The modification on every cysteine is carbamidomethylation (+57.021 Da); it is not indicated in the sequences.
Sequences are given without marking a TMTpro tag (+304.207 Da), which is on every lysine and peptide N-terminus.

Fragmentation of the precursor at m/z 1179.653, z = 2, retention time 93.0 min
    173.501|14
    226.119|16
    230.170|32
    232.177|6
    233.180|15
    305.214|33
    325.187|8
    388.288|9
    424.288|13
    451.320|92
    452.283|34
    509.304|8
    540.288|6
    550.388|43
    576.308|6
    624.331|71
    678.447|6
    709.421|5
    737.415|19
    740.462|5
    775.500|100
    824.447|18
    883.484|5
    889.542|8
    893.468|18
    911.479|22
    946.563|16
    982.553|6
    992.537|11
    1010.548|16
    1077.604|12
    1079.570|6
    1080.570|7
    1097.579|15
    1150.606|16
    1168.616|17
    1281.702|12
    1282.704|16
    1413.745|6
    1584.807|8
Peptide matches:
1. FGDLSSVSAIMGNPQVK, 0.99
PTMs: only the fixed ones
Molecular formula: C92[13C]14H174N22[15N]4O31S
Monoisotopic mass: 2357.2910 Da
Matched intensity: 86%
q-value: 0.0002
Ions assigned:
y1 451.320
y2 550.388
y3 678.447
y4 775.500
y5 889.542
y6 946.563
y7 1077.604
b1 452.283
b2 509.304
b3 624.331
b4 737.415
b5 824.447
b6 911.479
b7 1010.548
b8 1097.579
b9 1168.616
b10 1281.702
b6-H2O 893.468
b7-H2O 992.537
b8-H2O 1079.570
b9-H2O 1150.606
a1 424.288
a4 709.421
a6 883.484
a7 982.553
internal-PQ 226.119
internal-PQV 325.187
intact tag 305.214
b8-H2O isotope 1080.570
b10 isotope 1282.704

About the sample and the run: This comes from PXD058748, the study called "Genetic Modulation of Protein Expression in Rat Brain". The sample is from Rattus norvegicus. The sample: material: whole brain. Cleaved with trypsin. How were the spectra acquired? On Orbitrap Fusion, using HCD.